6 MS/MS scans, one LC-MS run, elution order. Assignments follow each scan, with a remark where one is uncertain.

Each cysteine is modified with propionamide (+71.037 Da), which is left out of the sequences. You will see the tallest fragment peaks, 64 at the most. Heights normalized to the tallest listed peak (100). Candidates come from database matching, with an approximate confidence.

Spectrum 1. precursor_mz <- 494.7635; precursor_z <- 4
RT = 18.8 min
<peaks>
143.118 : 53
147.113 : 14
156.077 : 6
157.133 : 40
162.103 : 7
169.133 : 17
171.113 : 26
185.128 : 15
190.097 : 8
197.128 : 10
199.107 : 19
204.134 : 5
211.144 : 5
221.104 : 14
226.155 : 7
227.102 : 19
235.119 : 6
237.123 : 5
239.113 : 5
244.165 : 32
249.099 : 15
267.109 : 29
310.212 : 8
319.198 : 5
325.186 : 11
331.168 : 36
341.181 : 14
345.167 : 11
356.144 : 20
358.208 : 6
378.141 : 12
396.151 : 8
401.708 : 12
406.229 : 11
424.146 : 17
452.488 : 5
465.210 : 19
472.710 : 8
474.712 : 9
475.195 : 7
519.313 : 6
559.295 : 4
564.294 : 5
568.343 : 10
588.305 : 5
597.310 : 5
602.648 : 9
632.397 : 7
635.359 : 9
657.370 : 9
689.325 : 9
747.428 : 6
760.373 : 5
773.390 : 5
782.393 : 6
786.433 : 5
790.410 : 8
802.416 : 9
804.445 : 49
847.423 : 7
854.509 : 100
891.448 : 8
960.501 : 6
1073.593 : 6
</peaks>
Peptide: MSFVVPNQTLPQLNIM[+15.9949]K
Match confidence: low
Ions assigned: y1 (147.113), y9 (1073.593), b4 (465.210), b5 (564.294)
Likely interfering peptide: ALGDLISATK [z=2] - b2 (185.128), y3 (319.198), y4 (406.229), y5 (519.313), y6 (632.397), y7 (747.428), y8 (804.445)

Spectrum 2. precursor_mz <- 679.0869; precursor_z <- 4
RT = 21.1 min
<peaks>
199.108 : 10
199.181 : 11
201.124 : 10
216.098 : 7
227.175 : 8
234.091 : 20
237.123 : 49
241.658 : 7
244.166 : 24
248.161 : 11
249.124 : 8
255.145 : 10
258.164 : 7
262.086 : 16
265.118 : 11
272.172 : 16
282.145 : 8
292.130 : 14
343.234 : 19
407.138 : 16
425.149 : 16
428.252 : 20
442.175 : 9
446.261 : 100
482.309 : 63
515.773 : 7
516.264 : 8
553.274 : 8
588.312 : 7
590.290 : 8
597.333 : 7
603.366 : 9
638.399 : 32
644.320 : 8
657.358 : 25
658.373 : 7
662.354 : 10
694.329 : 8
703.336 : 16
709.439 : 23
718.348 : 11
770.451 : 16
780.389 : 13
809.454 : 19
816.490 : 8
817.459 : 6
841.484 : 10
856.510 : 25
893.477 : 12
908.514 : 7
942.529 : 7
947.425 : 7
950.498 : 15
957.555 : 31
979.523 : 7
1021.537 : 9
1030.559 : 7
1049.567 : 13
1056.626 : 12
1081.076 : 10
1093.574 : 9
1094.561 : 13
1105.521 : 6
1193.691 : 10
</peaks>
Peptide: CSYQPTM[+15.9949]EGVHTVHVTFAGVPIPR
Match confidence: high
Explained intensity: 32% | Bond coverage: 11 of 23 | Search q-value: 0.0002 | Protein: Filamin-A (FLNA, P21333)
Ions assigned: y2 (272.172), y4 (482.309), y4^2 (241.658), y6 (638.399), y7 (709.439), y8 (856.510), y9 (957.555), y10 (1056.626), y11 (1193.691), y20^2 (1081.076), b2 (262.086), b3 (425.149), y2-NH3 (255.145), b3-H2O (407.138), a2 (234.091)

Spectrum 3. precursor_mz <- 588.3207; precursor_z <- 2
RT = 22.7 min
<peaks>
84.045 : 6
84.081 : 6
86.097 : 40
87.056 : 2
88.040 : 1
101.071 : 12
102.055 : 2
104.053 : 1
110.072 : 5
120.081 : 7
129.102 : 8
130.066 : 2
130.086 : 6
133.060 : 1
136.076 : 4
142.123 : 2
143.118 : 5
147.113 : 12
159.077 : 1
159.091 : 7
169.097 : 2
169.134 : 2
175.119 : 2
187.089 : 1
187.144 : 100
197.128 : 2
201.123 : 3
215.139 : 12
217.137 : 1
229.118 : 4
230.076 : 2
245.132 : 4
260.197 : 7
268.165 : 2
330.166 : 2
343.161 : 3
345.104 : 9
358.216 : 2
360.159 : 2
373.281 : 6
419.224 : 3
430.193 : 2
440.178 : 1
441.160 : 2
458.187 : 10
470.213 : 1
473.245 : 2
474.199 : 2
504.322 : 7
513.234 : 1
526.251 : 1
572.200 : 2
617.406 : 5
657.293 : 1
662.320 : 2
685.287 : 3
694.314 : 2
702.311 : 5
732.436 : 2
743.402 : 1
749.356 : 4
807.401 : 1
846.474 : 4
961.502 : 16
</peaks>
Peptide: TLVLVSPGDM[+15.9949]K
Match confidence: medium
Ions assigned: y1 (147.113), y7 (749.356), y9 (961.502), b2 (215.139), y1-H2O (129.102), y1-NH3 (130.086), b2-H2O (197.128), a2 (187.144), Imm-K-NH3 (84.081), Imm-L/I (86.097), Imm-D (88.040), Imm-M (104.053)

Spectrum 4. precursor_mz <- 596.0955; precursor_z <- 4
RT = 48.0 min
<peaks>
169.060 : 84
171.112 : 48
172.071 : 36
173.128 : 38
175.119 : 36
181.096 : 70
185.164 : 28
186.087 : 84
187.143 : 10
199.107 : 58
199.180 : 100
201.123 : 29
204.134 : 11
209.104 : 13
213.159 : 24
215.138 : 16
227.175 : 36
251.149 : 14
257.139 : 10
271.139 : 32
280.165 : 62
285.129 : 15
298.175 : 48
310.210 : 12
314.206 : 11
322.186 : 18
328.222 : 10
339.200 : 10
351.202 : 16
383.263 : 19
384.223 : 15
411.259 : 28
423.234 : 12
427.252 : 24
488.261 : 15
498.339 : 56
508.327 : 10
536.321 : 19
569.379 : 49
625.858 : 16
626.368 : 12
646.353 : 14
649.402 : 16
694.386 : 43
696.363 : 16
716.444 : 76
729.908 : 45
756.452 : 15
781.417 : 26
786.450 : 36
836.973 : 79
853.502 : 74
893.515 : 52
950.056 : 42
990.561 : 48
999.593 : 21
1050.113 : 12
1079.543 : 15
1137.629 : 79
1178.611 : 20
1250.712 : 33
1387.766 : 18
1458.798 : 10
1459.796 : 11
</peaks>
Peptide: GQPTVLLTLAHIFHHFAPLLR
Match confidence: high
Explained intensity: 83% | Bond coverage: 17 of 20 | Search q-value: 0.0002 | Protein: E3 ubiquitin-protein ligase RNF123 (RNF123, Q5XPI4)
Ions assigned: y1 (175.119), y4 (498.339), y5 (569.379), y6 (716.444), y7 (853.502), y7^2 (427.252), y8 (990.561), y9 (1137.629), y10 (1250.712), y10^2 (625.858), y11 (1387.766), y11^2 (694.386), y12 (1458.798), y12^2 (729.908), y13^2 (786.450), y14^2 (836.973), y15^2 (893.515), y16^2 (950.056), y17^2 (999.593), y18^2 (1050.113), b2 (186.087), b2-NH3 (169.060), int(PT-CO) (171.112), int(TV-CO) (173.128), int(PT-H2O) (181.096), int(VL-CO) (185.164), int(LT-CO) (187.143), int(PT) (199.107), int(LL-CO) (199.180), int(TV) (201.123), int(AH) (209.104), int(VL) (213.159), int(LT) (215.138), int(LL) (227.175), int(HI) (251.149), int(PTV-H2O) (280.165), int(PTV) (298.175), int(LLT-H2O) (310.210), int(TVL) (314.206), int(LAH) (322.186), int(LLT) (328.222), int(PTVL) (411.259), int(TLAH) (423.234), y12 M+1 (1459.796)

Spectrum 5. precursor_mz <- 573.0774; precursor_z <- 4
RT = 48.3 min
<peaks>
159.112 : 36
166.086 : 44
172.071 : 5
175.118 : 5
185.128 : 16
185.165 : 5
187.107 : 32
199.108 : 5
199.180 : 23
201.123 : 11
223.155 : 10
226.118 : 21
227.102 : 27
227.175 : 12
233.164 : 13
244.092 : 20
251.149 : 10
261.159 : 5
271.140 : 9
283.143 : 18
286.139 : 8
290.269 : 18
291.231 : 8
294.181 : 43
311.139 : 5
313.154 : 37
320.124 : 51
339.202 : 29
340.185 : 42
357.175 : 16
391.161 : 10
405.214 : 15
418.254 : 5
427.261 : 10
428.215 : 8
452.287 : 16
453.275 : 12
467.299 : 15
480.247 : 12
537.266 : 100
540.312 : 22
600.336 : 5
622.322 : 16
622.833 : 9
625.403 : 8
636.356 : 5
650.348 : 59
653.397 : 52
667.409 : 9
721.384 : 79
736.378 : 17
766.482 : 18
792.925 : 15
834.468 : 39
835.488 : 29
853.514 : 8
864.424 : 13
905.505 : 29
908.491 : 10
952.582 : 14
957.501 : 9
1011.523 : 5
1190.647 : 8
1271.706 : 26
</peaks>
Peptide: SVKPQILSVFGDIALAIGGEFK
Match confidence: high
Explained intensity: 70% | Bond coverage: 15 of 21 | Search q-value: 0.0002 | Protein: Importin subunit beta-1 (KPNB1, Q14974)
Ions assigned: y2 (294.181), y4 (480.247), y5 (537.266), y6 (650.348), y7 (721.384), y8 (834.468), y9 (905.505), y12 (1190.647), b2 (187.107), b5 (540.312), b6 (653.397), b7 (766.482), b8 (853.514), b8^2 (427.261), b9 (952.582), b12 (1271.706), b12^2 (636.356), y3-H2O (405.214), b8-H2O (835.488), b8-H2O^2 (418.254), a2 (159.112), a6 (625.403), int(IA) (185.128), int(IL-CO) (199.180), int(LS) (201.123), int(PQ) (226.118), int(IL) (227.175), int(GGE) (244.092), int(GDI) (286.139), int(FGD) (320.124), int(PQI) (339.202), int(GDIA) (357.175), int(GGEF) (391.161), int(PQIL) (452.287), int(KPQI) (467.299)

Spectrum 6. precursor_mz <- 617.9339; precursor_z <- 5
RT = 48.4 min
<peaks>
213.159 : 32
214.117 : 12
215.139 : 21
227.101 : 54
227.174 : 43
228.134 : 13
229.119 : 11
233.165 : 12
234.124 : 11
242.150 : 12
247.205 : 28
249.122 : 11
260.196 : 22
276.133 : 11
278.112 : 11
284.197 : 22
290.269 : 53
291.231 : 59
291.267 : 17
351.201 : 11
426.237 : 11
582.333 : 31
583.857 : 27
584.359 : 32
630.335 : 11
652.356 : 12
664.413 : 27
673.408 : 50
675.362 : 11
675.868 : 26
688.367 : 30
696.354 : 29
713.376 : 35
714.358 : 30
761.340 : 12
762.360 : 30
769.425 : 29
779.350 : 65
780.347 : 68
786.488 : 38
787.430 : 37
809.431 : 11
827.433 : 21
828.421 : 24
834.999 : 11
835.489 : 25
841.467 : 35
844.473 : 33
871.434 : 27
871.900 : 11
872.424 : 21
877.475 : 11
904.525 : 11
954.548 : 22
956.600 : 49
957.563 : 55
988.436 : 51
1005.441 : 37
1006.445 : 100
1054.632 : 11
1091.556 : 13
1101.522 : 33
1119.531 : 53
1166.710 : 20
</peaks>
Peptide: ELDINTDGAVNFQEFLILVIKMGVAAHK
Match confidence: low
Ions assigned: y6 (582.333), y7 (713.376), y8 (841.467), y9 (954.548), y11 (1166.710), y11^2 (583.857), y15^2 (834.999), y7-NH3 (696.354), a2 (215.139), y11^2 M+1 (584.359)

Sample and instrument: This sample is of Homo sapiens origin. Experimental condition: material: cerebral thrombus; clinical group: acute ischemic stroke with large vessel occlusion; treatment: mechanical thrombectomy; extract: gel portion 130-40 kDa, in-gel tryptic digest. Protease for the digest: trypsin. Which instrument and fragmentation? Q Exactive and HCD.